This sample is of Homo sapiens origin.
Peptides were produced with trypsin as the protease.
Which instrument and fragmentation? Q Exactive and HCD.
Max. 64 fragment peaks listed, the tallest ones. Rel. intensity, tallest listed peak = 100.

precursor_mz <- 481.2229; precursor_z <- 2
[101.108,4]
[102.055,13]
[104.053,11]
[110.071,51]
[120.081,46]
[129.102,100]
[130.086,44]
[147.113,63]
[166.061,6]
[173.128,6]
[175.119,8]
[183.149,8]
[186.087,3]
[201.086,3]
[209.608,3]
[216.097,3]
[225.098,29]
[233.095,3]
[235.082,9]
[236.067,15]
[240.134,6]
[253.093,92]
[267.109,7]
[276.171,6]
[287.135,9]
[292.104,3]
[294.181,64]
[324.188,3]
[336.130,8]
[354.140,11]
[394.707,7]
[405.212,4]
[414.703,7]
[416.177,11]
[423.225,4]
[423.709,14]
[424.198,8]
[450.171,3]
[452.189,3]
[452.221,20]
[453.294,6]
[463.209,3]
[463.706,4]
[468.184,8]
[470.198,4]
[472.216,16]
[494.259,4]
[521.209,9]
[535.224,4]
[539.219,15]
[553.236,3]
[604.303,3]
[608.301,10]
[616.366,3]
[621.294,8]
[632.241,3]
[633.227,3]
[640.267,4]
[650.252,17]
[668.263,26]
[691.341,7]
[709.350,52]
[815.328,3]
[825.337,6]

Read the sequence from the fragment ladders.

Precursor m/z = 481.2229, charge = 2+, neutral mass = 960.431 Da.

Reading the y ions from the C-terminus, with water plus a proton (19.018) as the start:
y1 147.113: +128.095 = K
y2 294.181: +147.068 = F
y3 423.225: +129.044 = tentatively E
y4 494.259: +71.034 = A
y5 608.301: +114.042 = N
y6 709.350: +101.049 = T
Last y ion to MH+: 252.09 = a gap (could be D + H, in either order)

b ladder (N-terminus first), start = proton (1.007):
b2 253.093: +252.086 = a gap (could be D + H, in either order)
b3 354.140: +101.047 = T
b4 468.184: +114.044 = N
b5 539.219: +71.035 = A
b6 668.263: +129.044 = tentatively E
b7 815.328: +147.065 = F
The last b ion falls 128.10 short of MH+ minus water, which corresponds to K

Result: <252.086>TNA<129.044>FK, incomplete where a mass is shown.

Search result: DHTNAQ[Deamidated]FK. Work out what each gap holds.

DH weighs 252.086, for the gap of 252.086.
Q[Deamidated] weighs 129.043, for the gap of 129.044.
Peptide mass: 960.430 Da (calculated).

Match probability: 99%
Fragment annotation:
129.10	y1-H2O
253.09	b2
294.18	y2
147.11	y1
709.35	y6
110.07	H immonium
120.08	F immonium
130.09	y1-NH3
225.10	a2
668.26	b6
650.25	b6-H2O
472.22	precursor-H2O++
539.22	b5
423.71	y7++
416.18	int TNAQ[Deamidated]
354.14	b3
608.30	y5
287.14	int TNA
235.08	b2-H2O
521.21	b5-H2O
336.13	b3-H2O
468.18	b4
414.70	y7-H2O++
691.34	y6-H2O
276.17	y2-H2O
405.21	y3-H2O
494.26	y4
640.27	a6
423.23	y3
101.11	K immonium
450.17	b4-H2O
815.33	b7
201.09	int AQ[Deamidated]
186.09	int NA
216.10	int TN